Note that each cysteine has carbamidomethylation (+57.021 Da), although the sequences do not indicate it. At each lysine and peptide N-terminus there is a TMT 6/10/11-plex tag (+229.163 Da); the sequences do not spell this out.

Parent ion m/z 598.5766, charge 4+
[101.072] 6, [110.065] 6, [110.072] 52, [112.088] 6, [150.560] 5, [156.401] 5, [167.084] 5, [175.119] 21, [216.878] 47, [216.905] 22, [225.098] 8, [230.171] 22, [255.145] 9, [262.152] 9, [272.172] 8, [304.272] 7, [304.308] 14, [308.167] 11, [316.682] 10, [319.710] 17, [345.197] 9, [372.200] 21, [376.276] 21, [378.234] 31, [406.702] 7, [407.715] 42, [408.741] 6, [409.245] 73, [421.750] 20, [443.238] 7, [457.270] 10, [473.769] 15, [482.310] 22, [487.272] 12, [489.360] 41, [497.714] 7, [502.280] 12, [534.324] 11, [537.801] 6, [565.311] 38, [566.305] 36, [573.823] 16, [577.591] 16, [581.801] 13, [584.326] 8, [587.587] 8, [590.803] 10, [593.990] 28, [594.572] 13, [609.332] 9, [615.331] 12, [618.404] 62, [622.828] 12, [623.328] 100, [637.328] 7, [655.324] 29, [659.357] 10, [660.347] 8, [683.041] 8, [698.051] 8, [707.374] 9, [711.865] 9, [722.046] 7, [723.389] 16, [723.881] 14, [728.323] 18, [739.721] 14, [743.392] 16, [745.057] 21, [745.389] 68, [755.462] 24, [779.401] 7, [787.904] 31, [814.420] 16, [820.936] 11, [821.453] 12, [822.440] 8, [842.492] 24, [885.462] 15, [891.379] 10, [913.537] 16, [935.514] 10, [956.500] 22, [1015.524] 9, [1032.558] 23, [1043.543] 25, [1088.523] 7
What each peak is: 175.119: y1 +R; 272.172: y2 +P; 482.310: y4 +PL; 319.710: y5++ +R; 573.823: y10++; 659.357: y12++ +GN; 723.389: y14++ +GA; 787.904: y15++ +E; 683.041: y17+++ +KD; 345.197: b1 +D; 409.245: b3++ +KD; 473.769: b4++ +E; 502.280: b5++ +G; 537.801: b6++ +A; 566.305: b7++ +G; 623.328: b8++ +N; 637.328: b14+++; 707.374: b16+++ +PL; 739.721: b17+++ +P; 255.145: y2-NH3; 821.453: y7-NH3; 935.514: y8-NH3; 1032.558: y9-NH3; 565.311: y10-NH3++; 779.401: y15-NH3++; 1015.524: y17-NH3++; 711.865: b10-NH3++; 112.088: R-NH3 immonium; 230.171: cleaved tag
Best hit: DKDEGAGNPPNAERPLPR [0.99]
PTMs: only the fixed ones
Chemical formula: C96[13C]8H169N29[15N]2O33
Monoisotopic mass: 2390.2708 Da
Source protein: Rho GTPase activating protein 36 (Arhgap36, A0A1W2Q6M1)
Taxon: Rattus norvegicus
Precursor neutral mass: 2390.277 Da

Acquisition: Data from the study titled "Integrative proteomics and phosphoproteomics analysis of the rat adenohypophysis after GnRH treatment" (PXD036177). Sample from Rattus norvegicus. Sample conditions: material: adenohypophysis; multiplexed conditions: negative control and GnRH (gonadorelin) treated. The enzyme used for digestion was trypsin. Spectra from Q Exactive HF, fragmentation method HCD.